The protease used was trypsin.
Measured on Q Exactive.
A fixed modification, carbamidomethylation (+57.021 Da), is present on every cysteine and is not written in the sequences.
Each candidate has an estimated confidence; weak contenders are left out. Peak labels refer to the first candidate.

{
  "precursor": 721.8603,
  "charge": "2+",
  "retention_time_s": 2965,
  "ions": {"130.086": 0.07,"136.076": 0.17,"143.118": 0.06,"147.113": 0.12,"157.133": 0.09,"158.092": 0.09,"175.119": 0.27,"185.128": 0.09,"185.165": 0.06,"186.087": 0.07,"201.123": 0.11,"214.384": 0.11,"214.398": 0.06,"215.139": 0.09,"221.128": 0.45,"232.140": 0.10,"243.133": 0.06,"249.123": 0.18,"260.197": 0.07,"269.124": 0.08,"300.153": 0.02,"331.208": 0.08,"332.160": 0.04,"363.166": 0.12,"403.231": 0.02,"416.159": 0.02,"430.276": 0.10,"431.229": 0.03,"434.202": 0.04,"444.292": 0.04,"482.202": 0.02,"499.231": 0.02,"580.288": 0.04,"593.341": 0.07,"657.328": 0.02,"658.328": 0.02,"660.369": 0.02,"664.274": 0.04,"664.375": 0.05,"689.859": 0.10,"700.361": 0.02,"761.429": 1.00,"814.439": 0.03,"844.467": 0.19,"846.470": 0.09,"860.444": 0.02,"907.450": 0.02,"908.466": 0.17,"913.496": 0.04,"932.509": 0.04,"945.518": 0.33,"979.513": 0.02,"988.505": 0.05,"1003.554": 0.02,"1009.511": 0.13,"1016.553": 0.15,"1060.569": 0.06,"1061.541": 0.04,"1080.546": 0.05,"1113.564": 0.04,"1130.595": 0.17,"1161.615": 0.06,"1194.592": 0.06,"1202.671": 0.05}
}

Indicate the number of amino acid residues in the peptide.
13 residues in total.

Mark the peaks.
y1 +R 175.119
y2 +G 232.140
y3 +V 331.208
y4 +V 430.276
y5 +Y 593.341
y6 +A 664.375
y7 +P 761.429
y8 +M[+15.9949] 908.466
y9 +T 1009.511
y10 +A 1080.546
y11 +N 1194.592
b2 +TF 249.123
b3 +N 363.166
b4 +A 434.202
y1-17 158.092
y8-64 844.467
y9-64 945.518
y10-64 1016.553
y11-64 1130.595
b6-18 664.274
a2 221.128
p-64^2+ 689.859
NA internal 186.087
PAY internal 332.160
PAYV internal 431.229
Imm-Y 136.076

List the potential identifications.
TFNATM[+15.9949]PAYVVGR
Certainty: 99%

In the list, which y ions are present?
y1, y2, y3, y4, y5, y6, y7, y8, y9, y10 and y11.

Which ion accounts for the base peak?
The peak at m/z 761.429 is y7: the last 7 residues (PAYVVGR), charge 1+.

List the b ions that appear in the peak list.
b2, b3 and b4.